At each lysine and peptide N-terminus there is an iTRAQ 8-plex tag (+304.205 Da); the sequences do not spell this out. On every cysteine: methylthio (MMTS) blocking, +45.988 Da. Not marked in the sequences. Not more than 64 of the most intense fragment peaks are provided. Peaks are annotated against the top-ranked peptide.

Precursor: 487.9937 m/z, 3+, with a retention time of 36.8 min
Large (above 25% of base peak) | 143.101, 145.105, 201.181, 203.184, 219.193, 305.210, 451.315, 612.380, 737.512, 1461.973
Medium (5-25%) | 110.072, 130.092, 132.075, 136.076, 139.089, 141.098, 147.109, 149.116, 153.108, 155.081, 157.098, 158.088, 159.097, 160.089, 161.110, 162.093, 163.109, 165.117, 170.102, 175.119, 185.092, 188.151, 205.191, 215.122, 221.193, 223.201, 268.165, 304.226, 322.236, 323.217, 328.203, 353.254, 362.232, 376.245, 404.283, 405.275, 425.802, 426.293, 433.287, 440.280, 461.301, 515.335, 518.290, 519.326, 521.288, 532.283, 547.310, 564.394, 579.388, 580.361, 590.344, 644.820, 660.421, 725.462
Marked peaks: 175.119 (y1 +R); 515.335 (y5); 612.380 (y6 +P); 725.462 (y7 +L); 737.512 (b1 +K); 425.802 (b2^2 +L); 328.203 (y3-NH3); 1461.973 (precursor); 305.210 (cleaved tag)
Interpretation: KLPGIIGR
Estimated confidence: very likely, 90%
Error: -4.1 ppm; Explained intensity: 20%; Backbone bonds with an ion: 4 of 7; From protein: Histamine N-methyltransferase (HNMT, P50135); Species: Homo sapiens

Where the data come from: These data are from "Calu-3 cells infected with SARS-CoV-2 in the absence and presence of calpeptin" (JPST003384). The sample analysed here came from Homo sapiens. Enzyme: trypsin. These spectra were measured on TripleTOF 5600.